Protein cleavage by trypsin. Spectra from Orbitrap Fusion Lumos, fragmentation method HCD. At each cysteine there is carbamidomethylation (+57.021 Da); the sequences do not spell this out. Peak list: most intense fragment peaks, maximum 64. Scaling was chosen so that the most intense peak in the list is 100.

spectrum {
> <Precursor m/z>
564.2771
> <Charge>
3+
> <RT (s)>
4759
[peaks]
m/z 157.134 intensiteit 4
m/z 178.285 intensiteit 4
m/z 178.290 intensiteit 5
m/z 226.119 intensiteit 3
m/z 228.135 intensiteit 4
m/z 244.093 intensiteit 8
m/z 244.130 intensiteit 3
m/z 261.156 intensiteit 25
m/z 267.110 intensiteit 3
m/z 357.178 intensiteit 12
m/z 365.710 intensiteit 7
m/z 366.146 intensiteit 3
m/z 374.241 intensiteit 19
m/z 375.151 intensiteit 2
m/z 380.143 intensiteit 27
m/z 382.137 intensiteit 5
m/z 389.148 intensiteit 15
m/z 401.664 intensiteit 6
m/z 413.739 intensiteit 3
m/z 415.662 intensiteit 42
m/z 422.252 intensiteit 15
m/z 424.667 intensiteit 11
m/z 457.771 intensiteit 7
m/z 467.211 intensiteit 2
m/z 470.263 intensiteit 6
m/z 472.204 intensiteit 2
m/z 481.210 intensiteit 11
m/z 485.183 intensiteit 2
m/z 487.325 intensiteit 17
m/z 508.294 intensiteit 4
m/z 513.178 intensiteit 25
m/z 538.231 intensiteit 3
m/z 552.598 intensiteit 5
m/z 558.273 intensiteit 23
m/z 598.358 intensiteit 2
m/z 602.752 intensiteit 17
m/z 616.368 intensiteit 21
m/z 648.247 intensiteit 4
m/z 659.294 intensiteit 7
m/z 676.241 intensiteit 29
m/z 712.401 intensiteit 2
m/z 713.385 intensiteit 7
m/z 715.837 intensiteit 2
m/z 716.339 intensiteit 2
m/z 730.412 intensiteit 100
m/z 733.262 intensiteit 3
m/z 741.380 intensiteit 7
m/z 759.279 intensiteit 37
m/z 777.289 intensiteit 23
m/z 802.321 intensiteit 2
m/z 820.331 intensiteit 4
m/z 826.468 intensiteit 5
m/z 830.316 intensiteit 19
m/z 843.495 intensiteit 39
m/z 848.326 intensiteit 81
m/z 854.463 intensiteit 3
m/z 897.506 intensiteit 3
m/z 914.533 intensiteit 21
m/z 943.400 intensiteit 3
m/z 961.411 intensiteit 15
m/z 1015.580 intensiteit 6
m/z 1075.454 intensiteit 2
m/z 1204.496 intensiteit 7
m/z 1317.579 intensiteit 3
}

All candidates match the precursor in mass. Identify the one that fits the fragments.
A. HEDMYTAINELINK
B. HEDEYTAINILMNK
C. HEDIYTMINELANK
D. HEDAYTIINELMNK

The answer is HEDMYTAINELINK, option A. b and y ion matches: 29 for A, 4 for B, 4 for C and 4 for D.

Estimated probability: 99%
Fragment assignments: 228.135 -> internal-IN, 244.093 -> internal-NE, 244.130 -> y2-NH3, 261.156 -> y2, 267.110 -> b2, 357.178 -> internal-INE, 365.710 -> y6^2+, 374.241 -> y3, 380.143 -> b6-H2O^2+, 382.137 -> b3, 389.148 -> b6^2+, 413.739 -> y7-NH3^2+, 415.662 -> b7-H2O^2+, 422.252 -> y7^2+, 424.667 -> b7^2+, 457.771 -> y8^2+, 470.263 -> internal-INEL, 472.204 -> b8-H2O^2+, 481.210 -> b8^2+, 485.183 -> a4, 487.325 -> y4, 508.294 -> y9^2+, 513.178 -> b4, 538.231 -> b9^2+, 558.273 -> parent-H2O^3+, 598.358 -> y5-H2O, 602.752 -> b10^2+, 616.368 -> y5, 648.247 -> a5, 659.294 -> b11^2+, 676.241 -> b5, 712.401 -> y6-H2O, 713.385 -> y6-NH3, 715.837 -> b12^2+, 716.339 -> b12^2+ iso1, 730.412 -> y6, 759.279 -> b6-H2O, 777.289 -> b6, 820.331 -> a7, 826.468 -> y7-NH3, 830.316 -> b7-H2O, 843.495 -> y7, 848.326 -> b7, 897.506 -> y8-NH3, 914.533 -> y8, 943.400 -> b8-H2O, 961.411 -> b8, 1015.580 -> y9, 1075.454 -> b9, 1204.496 -> b10, 1317.579 -> b11